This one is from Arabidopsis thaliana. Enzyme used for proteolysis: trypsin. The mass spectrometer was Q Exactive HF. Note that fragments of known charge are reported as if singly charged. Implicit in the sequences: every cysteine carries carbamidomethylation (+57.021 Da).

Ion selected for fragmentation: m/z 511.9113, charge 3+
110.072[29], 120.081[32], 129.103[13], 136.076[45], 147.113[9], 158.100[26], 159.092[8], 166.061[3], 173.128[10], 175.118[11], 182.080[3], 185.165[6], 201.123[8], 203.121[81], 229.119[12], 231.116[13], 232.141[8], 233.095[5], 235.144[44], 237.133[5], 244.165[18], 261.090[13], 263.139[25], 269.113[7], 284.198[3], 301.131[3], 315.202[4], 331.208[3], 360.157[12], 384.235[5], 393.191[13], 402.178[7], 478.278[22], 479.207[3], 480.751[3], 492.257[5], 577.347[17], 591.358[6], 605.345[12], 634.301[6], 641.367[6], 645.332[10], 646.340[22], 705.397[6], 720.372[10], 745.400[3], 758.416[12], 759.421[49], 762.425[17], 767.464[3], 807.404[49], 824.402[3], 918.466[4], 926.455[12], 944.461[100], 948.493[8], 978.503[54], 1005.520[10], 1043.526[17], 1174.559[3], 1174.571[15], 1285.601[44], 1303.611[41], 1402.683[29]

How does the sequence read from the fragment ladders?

The neutral mass is 1532.712 Da for the 3+ precursor at m/z 511.9113.

y-ion ladder, read starting at the C-terminus, from H2O plus a proton (19.018):
y1 175.118: +156.100 = R
y3 393.191: +218.073 = maybe A + M(+15.99), or M + S; order not shown
y4 492.257: +99.066 = V
y5 605.345: +113.088 = L/I
y6 720.372: +115.027 = D
y7 807.404: +87.032 = S
y8 944.461: +137.057 = H
y9 1043.526: +99.065 = V
y10 1174.571: +131.045 = M
y11 1303.611: +129.040 = E
y12 1402.683: +99.072 = V
MH+ exceeds the last y ion by 131.04, corresponding to M

b series read N-terminus first; origin at a proton (1.007):
b2 231.116: +230.109 = maybe E + T, or M + V; order not shown
b3 360.157: +129.041 = E

From these steps alone: MVEMVHSDLV(218.073 Da)R. I and L are not distinguished.

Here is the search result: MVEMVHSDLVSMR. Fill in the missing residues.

218.073 Da is SM, whose residues add up to 218.073.
Calculated mass 1532.715 Da; observed 1532.712 Da.

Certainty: firm, 99%
Fragment matches: {"H immonium": 110.07, "y1": 175.12, "internal VE-CO": 201.12, "a2": 203.12, "internal VE": 229.12, "b2": 231.12, "internal EM-CO": 233.10, "internal VH": 237.13, "internal EM": 261.09, "b3": 360.16, "y3": 393.19, "y4": 492.26, "y5": 605.35, "y6": 720.37, "y7": 807.40, "y8-H2O": 926.46, "y8": 944.46, "y9": 1043.53, "y10": 1174.57, "y11-H2O": 1285.60, "y11": 1303.61, "y12": 1402.68}